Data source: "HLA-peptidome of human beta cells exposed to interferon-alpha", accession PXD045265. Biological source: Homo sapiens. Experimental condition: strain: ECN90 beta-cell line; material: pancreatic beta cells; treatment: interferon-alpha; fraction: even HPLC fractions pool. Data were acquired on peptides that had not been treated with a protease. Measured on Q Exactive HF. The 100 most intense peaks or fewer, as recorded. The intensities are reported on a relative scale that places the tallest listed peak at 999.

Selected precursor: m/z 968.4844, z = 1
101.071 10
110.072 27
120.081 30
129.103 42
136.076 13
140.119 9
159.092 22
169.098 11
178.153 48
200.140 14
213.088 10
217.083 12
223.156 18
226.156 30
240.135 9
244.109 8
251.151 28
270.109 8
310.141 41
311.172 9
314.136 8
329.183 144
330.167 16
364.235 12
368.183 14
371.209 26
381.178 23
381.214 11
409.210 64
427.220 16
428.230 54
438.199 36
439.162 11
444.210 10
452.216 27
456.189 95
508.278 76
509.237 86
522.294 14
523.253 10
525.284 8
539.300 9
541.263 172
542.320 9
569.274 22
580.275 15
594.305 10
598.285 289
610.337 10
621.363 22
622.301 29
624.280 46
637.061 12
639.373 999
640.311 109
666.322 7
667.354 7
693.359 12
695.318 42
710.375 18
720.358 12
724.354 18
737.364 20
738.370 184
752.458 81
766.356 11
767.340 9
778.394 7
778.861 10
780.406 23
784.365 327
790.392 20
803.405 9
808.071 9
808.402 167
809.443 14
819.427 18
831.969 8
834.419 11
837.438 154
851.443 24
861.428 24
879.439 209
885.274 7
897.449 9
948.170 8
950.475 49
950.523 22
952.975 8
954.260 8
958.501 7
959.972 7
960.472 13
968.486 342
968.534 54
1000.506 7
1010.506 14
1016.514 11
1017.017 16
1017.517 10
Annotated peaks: y4 = 329.183; y5 = 444.210; y6 = 541.263; y7 = 598.285; y8 = 784.365; y9 = 897.449; b3 = 371.209; b4 = 428.230; b5 = 525.284; b6 = 640.311; b7 = 737.364; b8 = 808.402; b9 = 879.439; y4-18 = 311.172; y6-18 = 523.253; y7-18 = 580.275; y8-18 = 766.356; b6-18 = 622.301; b8-18 = 790.392; b9-18 = 861.428; a8 = 780.406; a9 = 851.443; precursor-18 = 950.475; precursor = 968.486; internal-PAA = 240.135; internal-GPD = 270.109; internal-PDP = 310.141; internal-PDPA = 381.178; internal-PDPAA = 452.216; internal-WGPD = 456.189; immonium W = 159.092
Candidate: ALWGPDPAAA
Confidence: 0.99
Alternatives: none found
Modified residues: none
Elemental formula: C45H65N11O13
Theoretical neutral mass: 967.4763 Da
Precursor mass error: +0.8 ppm
Share of listed intensity explained: 47%
Cleavages seen: 9 of 9
Measured neutral mass: 967.477 Da